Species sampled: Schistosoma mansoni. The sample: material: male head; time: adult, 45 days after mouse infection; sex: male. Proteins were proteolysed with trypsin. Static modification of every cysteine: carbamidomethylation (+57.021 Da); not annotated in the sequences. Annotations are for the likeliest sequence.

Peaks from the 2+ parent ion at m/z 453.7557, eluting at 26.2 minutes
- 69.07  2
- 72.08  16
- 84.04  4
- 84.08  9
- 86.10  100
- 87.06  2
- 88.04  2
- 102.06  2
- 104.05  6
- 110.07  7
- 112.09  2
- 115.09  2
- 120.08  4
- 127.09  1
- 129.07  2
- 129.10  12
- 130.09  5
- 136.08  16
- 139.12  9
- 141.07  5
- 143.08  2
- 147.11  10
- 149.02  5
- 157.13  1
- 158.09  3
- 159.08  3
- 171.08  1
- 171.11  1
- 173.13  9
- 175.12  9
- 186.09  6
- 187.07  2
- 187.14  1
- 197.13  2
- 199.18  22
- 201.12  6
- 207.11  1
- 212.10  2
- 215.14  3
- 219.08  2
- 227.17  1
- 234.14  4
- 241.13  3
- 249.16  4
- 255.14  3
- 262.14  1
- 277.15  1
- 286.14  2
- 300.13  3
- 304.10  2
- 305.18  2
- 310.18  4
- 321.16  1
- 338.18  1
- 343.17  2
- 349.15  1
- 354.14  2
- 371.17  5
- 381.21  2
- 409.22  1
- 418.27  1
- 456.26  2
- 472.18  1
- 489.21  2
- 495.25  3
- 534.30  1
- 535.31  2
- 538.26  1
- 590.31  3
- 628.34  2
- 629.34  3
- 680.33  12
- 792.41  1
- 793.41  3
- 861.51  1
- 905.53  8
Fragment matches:
mz,ion
147.11,y1 +K
310.18,y2 +Y
381.21,y3 +A
495.25,y4 +N
680.33,y6 +GQ
227.17,b2 +LI
129.10,y1-H2O
130.09,y1-NH3
199.18,a2
158.09,GQ-CO internal
171.11,IG internal
186.09,GQ internal
300.13,GQN internal
349.15,NAY internal
371.17,GQNA internal
84.04,imm. Q-NH3
84.08,imm. K-NH3
86.10,imm. L/I
87.06,imm. N
136.08,imm. Y
Proposed peptides:
1. LIGQNAYK 99%
Modifications: none; Elemental formula: C41H67N11O12; Calculated mass: 905.4971 Da; Matched intensity: 57%; Backbone bonds with an ion: 5 of 7; Organism: Schistosoma mansoni; Observed mass: 905.497 Da